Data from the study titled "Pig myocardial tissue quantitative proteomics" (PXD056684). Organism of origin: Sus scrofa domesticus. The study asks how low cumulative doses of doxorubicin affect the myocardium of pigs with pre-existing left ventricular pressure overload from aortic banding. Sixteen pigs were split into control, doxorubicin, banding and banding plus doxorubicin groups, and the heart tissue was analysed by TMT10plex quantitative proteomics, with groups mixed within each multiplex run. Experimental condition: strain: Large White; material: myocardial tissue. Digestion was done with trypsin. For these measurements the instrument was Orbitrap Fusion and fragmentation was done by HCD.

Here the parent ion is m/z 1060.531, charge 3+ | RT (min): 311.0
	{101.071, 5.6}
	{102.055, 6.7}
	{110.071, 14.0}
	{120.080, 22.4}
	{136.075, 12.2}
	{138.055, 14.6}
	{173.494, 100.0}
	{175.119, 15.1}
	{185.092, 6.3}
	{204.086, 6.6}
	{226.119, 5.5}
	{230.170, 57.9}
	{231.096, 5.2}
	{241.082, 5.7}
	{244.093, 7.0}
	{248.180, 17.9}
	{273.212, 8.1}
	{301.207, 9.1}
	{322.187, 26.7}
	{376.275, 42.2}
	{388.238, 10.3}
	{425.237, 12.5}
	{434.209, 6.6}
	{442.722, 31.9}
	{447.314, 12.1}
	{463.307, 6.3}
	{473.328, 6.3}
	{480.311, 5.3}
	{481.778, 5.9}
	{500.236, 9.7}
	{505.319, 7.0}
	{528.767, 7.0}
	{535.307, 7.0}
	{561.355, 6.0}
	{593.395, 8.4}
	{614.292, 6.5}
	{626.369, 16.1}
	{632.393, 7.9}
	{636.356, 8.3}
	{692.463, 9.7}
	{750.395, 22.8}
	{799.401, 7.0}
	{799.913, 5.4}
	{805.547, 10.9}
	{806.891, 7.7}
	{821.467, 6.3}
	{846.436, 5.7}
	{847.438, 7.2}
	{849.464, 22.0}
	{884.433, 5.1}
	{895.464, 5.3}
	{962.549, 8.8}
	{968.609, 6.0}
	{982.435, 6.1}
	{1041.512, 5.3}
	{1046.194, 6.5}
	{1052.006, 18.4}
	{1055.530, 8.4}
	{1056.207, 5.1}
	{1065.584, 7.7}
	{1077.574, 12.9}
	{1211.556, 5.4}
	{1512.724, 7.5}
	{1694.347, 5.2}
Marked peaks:
y1	175.119
y2	322.187
y3++	226.119
y4	614.292
y6	884.433
y6++	442.722
y7++	500.236
y13++	799.401
y17++	1052.006
b1	301.207
b2	388.238
b3	535.307
b4	636.356
b5	750.395
b6	849.464
b7	962.549
b8	1077.574
y7-NH3	982.435
a1	273.212
a6	821.467
Imm-Q	101.071
Imm-E	102.055
Imm-F	120.080
Imm-Y	136.075
cleaved tag	230.170
Top hit: [+229.1629]-ASFTNVIDTQFEVTGLVEDNRYEFR
Probability: 99%
Formula: C139[13C]4H216N35[15N]O46
Matched intensity: 45%
Backbone bonds with an ion: 15 of 24